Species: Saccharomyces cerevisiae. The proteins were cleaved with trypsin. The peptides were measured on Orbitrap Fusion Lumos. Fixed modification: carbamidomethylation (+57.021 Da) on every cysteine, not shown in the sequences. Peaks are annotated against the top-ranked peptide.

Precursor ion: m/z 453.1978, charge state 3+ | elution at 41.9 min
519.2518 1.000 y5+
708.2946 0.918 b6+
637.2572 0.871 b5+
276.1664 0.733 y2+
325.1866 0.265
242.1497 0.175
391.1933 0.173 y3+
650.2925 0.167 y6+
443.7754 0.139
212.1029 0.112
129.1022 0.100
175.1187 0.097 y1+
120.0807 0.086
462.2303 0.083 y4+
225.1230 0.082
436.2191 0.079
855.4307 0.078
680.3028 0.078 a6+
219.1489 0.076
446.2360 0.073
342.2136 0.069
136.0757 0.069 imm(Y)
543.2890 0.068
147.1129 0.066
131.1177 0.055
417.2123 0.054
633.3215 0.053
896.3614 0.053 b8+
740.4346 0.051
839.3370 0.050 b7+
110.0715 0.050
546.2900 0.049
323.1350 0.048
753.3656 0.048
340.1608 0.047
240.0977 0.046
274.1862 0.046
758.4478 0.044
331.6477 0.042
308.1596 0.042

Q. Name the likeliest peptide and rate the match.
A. SRDYDAMGADTR (firm)

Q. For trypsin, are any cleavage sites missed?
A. Count: 1. Location: after R2.

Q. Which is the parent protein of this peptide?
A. RuvB-like protein 2 (RVB2, Q12464), residues 209 to 220.

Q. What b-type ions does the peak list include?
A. b5, b6, b7 and b8.